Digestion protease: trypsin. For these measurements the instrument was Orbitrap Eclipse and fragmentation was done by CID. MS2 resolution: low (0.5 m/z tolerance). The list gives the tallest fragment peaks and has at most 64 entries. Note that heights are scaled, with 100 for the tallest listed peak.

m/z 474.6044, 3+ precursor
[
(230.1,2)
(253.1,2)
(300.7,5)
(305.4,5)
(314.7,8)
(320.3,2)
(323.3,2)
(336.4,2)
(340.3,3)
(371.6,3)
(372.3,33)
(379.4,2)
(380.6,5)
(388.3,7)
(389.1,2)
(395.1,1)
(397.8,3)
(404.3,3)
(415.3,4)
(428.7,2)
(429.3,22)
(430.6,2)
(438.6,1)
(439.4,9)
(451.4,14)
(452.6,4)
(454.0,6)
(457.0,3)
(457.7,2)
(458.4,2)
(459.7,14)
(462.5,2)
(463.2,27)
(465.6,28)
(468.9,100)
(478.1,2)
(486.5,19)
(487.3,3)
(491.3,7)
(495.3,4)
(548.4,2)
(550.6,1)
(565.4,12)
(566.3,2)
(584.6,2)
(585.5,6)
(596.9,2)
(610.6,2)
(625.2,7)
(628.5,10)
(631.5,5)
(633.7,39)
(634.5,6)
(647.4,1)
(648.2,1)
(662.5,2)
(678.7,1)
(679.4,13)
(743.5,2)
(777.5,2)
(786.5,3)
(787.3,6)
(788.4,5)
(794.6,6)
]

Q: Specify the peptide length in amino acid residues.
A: A total of 7 residues.

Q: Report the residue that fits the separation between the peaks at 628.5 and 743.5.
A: The observed gap, 115.0, agrees with the residue mass of aspartate (D), 115.0.

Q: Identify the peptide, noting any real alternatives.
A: [+304.2071]-VSHDNNK[+304.2071], almost certain

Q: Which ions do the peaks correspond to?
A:
* 451.4 = y1 +K[+304.2071]
* 565.4 = y2 +N
* 679.4 = y3 +N
* 794.6 = y4 +D
* 397.8 = y4^2
* 404.3 = b1 +[+304.2071]-V
* 491.3 = b2 +S
* 628.5 = b3 +H
* 314.7 = b3^2
* 743.5 = b4 +D
* 372.3 = b4^2
* 429.3 = b5^2 +N
* 486.5 = b6^2 +N
* 777.5 = y4-NH3
* 468.9 = p-H2O^3
* 566.3 = y2 iso1

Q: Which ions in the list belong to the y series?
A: y1, y2, y3 and y4.